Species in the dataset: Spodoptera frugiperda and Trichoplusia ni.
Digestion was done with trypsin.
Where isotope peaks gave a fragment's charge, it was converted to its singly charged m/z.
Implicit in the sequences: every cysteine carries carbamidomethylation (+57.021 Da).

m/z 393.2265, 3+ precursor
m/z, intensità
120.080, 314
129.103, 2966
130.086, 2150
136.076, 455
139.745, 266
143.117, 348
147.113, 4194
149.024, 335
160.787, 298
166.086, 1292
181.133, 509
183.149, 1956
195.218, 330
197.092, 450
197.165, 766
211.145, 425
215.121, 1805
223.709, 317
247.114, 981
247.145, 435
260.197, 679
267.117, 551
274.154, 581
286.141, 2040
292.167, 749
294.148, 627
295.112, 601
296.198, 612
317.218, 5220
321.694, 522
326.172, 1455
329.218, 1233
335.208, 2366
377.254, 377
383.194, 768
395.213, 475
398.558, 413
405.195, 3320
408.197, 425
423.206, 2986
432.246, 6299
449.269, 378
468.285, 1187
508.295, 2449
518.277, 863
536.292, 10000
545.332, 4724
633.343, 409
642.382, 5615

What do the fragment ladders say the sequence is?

The uncharged mass of the precursor at m/z 393.2265 (3+) is 1176.658 Da.

Stepping through the y ions from the C-terminus, beginning from water plus a proton (19.018):
y1 147.113: +128.095 = K
y2 260.197: +113.084 = L/I
y3 317.218: +57.021 = G
y4 432.246: +115.028 = D
y5 545.332: +113.086 = L/I
y6 642.382: +97.050 = P
From: last y ion; to: whole peptide (MH+); difference: 535.28 = unidentified residues

Series: b; read from: N-terminus; start: a proton (1.007):
b2 292.167: +291.160 = possibly K + Y (order not shown)
b3 423.206: +131.039 = M
b4 536.292: +113.086 = L/I
b5 633.343: +97.051 = P

Putting the steps together: (291.160 Da)MLPLDGLK. This is not a full sequence. Mass does not tell L from I, so L stands for either.

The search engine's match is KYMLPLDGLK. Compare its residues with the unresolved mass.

Gap 291.160 -> KY (291.158)
Peptide mass: 1176.658 Da (calculated).

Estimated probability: 99%
Identified fragments: 536.292 = b4 | 432.246 = y4 | 642.382 = y6 | 317.218 = y3 | 545.332 = y5 | 147.113 = y1 | 405.195 = b3-H2O | 423.206 = b3 | 129.103 = y1-H2O | 508.295 = a4 | 130.086 = y1-NH3 | 286.141 = int(LDG) | 183.149 = int(LP-CO) | 326.172 = int(PLD) | 518.277 = b4-H2O | 383.194 = int(PLDG) | 292.167 = b2 | 260.197 = y2 | 295.112 = int(YM) | 274.154 = b2-H2O | 267.117 = int(YM-CO) | 321.694 = y6(2+) | 395.213 = a3 | 136.076 = immonium Y | 211.145 = int(LP) | 408.197 = int(YML) | 633.343 = b5